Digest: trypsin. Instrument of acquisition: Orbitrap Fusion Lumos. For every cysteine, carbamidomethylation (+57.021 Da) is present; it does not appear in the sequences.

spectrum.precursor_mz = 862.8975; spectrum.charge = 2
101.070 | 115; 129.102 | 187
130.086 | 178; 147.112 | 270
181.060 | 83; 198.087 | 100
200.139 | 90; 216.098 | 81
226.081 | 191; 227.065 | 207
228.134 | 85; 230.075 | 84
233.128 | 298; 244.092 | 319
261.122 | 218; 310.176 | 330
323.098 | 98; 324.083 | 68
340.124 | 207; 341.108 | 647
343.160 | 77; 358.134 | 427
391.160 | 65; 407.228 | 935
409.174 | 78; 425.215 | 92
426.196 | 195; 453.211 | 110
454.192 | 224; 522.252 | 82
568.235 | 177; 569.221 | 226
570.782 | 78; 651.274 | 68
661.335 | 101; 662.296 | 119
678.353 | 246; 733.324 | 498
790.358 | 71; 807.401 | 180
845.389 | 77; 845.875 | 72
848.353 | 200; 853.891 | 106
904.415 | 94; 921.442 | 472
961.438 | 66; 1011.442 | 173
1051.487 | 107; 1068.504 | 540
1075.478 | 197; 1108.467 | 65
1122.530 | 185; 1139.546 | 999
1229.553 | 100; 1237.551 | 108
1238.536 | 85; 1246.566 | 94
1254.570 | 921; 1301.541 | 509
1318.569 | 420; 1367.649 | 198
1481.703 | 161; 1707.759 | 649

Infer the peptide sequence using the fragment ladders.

A precursor at m/z 862.8975 with charge 2+ means a neutral mass of 1723.780 Da.

y ions, from the C-terminus, starting at water plus a proton (19.018):
y1 147.112: +128.094 = K
y2 310.176: +163.064 = Y
y3 407.228: +97.052 = P
y4 522.252: +115.024 = D
y5 678.353: +156.101 = R
y6 807.401: +129.048 = E
y7 921.442: +114.041 = N
y8 1068.504: +147.062 = F
y9 1139.546: +71.042 = A
y10 1254.570: +115.024 = D
y11 1367.649: +113.079 = L/I
y12 1481.703: +114.054 = N
The gap from the last y ion to the whole peptide (MH+) is 243.08, which corresponds to a gap, perhaps D + Q, or E + N, or G + W

We read the b series from the N-terminus, starting from a proton (1.007):
b2 244.092: +243.085 = a gap, perhaps D + Q, or E + N, or G + W
b3 358.134: +114.042 = N
b(n) 1318.569: +960.435 = residues not identified by this step
Taking water and the last b ion from MH+ leaves 388.21 = residues not identified by this step

Result: [243.085]NLDAFNERDPYK, incomplete where a mass is shown. I and L are not distinguished.

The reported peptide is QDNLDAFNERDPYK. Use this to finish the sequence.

243.085: QD, 243.086 by calculation
Calculated mass 1723.780 Da; observed 1723.780 Da.

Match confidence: 0.99
Matched peaks: a1 = 101.070, y1-H2O = 129.102, y1-NH3 = 130.086, y1 = 147.112, internal NL-CO = 200.139, a2 = 216.098, b2-H2O = 226.081, b2-NH3 = 227.065, internal NL = 228.134, internal DN = 230.075, internal PY-CO = 233.128, b2 = 244.092, internal PY = 261.122, y2 = 310.176, b3-H2O = 340.124, b3-NH3 = 341.108, internal DNL = 343.160, b3 = 358.134, internal FNE = 391.160, y3 = 407.228, b4-H2O = 453.211, b4-NH3 = 454.192, y4 = 522.252, b5-H2O = 568.235, b5-NH3 = 569.221, b11-NH3(2+) = 651.274, y5-NH3 = 661.335, y5 = 678.353, y6 = 807.401, parent-H2O(2+) = 853.891, y7-NH3 = 904.415, y7 = 921.442, y8-NH3 = 1051.487, y8 = 1068.504, y9-NH3 = 1122.530, y9 = 1139.546, y10-NH3 = 1237.551, y10 = 1254.570, b11-NH3 = 1301.541, b11 = 1318.569, y11 = 1367.649, y12 = 1481.703